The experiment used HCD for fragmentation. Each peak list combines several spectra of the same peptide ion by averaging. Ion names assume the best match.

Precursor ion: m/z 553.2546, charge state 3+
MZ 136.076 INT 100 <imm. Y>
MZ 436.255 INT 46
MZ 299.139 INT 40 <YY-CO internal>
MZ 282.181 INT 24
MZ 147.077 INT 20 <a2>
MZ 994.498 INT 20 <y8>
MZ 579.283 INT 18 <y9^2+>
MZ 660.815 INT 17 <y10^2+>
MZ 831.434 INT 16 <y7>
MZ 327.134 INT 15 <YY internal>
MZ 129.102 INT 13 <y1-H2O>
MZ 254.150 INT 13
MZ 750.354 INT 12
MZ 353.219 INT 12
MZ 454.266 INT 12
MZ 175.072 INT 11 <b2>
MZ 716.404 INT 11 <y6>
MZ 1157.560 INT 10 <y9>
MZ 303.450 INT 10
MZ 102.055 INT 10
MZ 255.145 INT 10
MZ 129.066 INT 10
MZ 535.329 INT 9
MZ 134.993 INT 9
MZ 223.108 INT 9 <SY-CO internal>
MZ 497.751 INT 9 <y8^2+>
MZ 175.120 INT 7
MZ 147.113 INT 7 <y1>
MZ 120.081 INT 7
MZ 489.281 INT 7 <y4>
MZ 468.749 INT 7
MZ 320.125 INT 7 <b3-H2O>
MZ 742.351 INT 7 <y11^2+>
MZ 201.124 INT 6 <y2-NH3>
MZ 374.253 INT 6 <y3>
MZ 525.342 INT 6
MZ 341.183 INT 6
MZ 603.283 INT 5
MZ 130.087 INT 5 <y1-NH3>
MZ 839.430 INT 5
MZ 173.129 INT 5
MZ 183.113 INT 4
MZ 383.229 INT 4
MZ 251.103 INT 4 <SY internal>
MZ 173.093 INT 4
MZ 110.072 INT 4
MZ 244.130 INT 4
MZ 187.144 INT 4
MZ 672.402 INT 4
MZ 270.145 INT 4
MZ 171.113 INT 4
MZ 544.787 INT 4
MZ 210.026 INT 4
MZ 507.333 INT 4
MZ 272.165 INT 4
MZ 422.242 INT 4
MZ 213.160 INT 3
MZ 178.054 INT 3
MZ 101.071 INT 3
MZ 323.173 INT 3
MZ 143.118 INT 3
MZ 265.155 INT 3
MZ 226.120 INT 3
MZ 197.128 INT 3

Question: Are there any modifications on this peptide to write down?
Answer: No, none.

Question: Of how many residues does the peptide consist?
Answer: The peptide has 13 residues.

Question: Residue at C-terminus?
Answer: K, lysine.

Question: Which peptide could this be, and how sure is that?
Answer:
1. SSYYYYDNIDRAK [very high]

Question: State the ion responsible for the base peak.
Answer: The identity of the m/z 136.076 peak is imm. Y: the immonium ion of tyrosine.

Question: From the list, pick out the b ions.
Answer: b2.

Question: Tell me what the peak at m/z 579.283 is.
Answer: mz=579.283; ion=y9^2+; description=the last 9 residues (YYDNIDRAK), charge 2+